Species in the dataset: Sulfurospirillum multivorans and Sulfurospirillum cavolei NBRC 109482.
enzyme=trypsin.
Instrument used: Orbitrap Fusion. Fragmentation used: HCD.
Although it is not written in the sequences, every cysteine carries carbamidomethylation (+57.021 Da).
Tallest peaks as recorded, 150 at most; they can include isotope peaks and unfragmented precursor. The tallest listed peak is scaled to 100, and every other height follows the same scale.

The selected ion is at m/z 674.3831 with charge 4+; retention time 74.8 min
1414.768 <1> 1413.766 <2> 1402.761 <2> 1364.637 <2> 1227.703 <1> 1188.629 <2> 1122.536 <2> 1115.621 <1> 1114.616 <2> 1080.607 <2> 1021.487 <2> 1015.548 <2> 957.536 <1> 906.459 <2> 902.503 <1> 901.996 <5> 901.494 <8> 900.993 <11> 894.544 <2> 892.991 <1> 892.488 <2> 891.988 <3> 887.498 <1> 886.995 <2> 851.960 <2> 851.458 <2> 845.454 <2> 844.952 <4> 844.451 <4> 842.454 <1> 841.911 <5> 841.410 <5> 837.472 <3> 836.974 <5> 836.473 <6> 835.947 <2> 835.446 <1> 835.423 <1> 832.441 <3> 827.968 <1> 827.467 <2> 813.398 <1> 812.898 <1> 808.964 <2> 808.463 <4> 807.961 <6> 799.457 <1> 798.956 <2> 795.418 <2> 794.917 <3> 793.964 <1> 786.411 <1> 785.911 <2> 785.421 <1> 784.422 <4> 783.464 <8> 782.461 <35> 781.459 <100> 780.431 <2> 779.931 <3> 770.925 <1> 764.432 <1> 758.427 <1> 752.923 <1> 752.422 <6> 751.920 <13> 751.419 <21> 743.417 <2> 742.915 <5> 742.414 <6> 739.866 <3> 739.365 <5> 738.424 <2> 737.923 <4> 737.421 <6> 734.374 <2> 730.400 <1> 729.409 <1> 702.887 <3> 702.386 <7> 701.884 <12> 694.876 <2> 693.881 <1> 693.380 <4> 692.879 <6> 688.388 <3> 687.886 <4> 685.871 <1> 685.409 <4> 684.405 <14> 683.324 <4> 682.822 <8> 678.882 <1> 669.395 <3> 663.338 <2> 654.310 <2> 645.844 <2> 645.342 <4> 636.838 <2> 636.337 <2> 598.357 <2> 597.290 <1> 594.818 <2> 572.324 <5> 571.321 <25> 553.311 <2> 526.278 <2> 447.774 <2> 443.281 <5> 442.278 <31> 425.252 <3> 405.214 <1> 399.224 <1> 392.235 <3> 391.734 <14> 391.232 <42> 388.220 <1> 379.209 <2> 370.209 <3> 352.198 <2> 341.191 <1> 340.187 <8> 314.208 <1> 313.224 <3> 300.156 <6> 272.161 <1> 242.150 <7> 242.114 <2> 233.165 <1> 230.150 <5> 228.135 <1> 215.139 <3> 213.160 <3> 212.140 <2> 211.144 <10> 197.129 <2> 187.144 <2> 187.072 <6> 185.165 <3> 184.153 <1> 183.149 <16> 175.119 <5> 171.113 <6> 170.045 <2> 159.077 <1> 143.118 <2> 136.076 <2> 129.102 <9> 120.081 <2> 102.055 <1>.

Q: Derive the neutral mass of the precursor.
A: Using (m/z − 1.00728) × 4, the mass is 2693.503 Da.

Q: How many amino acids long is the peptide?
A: 25 amino acid residues.

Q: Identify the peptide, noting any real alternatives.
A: GTTKPLADKFETIVIGEIPIEPAVR (prob. 99%)

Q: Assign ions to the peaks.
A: 175.12 [y1]; 442.28 [y4]; 571.32 [y5]; 684.41 [y6]; 781.46 [y7]; 391.23 [y7^2+]; 894.54 [y8]; 447.77 [y8^2+]; 1080.61 [y10]; 737.42 [y20^3+]; 159.08 [b2]; 388.22 [b4]; 598.36 [b6]; 669.40 [b7]; 784.42 [b8]; 1188.63 [b11]; 594.82 [b11^2+]; 645.34 [b12^2+]; 1402.76 [b13]; 701.88 [b13^2+]; 751.42 [b14^2+]; 807.96 [b15^2+]; 836.47 [b16^2+]; 900.99 [b17^2+]; 957.54 [b18^2+]; 425.25 [y4-NH3]; 553.31 [y5-H2O]; 764.43 [y7-NH3]; 242.11 [b3-H2O]; 370.21 [b4-H2O]; 636.34 [b12-H2O^2+]; 692.88 [b13-H2O^2+]; 742.41 [b14-H2O^2+]; 798.96 [b15-H2O^2+]; 827.47 [b16-H2O^2+]; 143.12 [int(IG-CO)]; 171.11 [int(IG)]; 183.15 [int(PL-CO)]; 185.17 [int(IV-CO)]; 187.07 [int(AD)]; 187.14 [int(TI-CO)]; 197.13 [int(TI-H2O)]; 211.14 [int(PL)]; 212.14 [int(TK-H2O)]; 213.16 [int(IV)]; 215.14 [int(TI)]; 230.15 [int(TK)]; 300.16 [int(LAD)]; 314.21 [int(TIV)]; 340.19 [int(EIP)]; 399.22 [int(VIGE)]; 405.21 [int(KFE)]; 102.06 [Imm-E]; 120.08 [Imm-F]; 184.15 [int(PL-CO) iso1]; 341.19 [int(EIP) iso1]; 391.73 [y7^2+ iso1]; 392.24 [y7^2+ iso2]; 443.28 [y4 iso1]; 572.32 [y5 iso1]; 636.84 [b12-H2O^2+ iso1]; 645.84 [b12^2+ iso1]; 685.41 [y6 iso1]; 693.38 [b13-H2O^2+ iso1]; 693.88 [b13-H2O^2+ iso2]; 702.39 [b13^2+ iso1]; 702.89 [b13^2+ iso2]; 742.92 [b14-H2O^2+ iso1]; 743.42 [b14-H2O^2+ iso2]; 751.92 [b14^2+ iso1]; 752.42 [b14^2+ iso2]; 752.92 [b14^2+ iso3]; 782.46 [y7 iso1]; 783.46 [y7 iso2]; 785.42 [b8 iso1]; 799.46 [b15-H2O^2+ iso1]; 808.46 [b15^2+ iso1]; 808.96 [b15^2+ iso2]; 827.97 [b16-H2O^2+ iso1]; 836.97 [b16^2+ iso1]; 837.47 [b16^2+ iso2]; 901.49 [b17^2+ iso1]; 902.00 [b17^2+ iso2]; 902.50 [b17^2+ iso3]

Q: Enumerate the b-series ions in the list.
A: b2, b4, b6, b7, b8, b11, b12, b13, b14, b15, b16, b17 and b18.

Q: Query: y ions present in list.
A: y1, y4, y5, y6, y7, y8, y10 and y20.

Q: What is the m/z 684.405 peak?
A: m/z 684.405 is labelled y6, which refers to the last 6 residues (IEPAVR), charge 1+.

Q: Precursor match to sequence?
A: Using the theoretical m/z of 674.3824, one obtains an error of +1.1 ppm.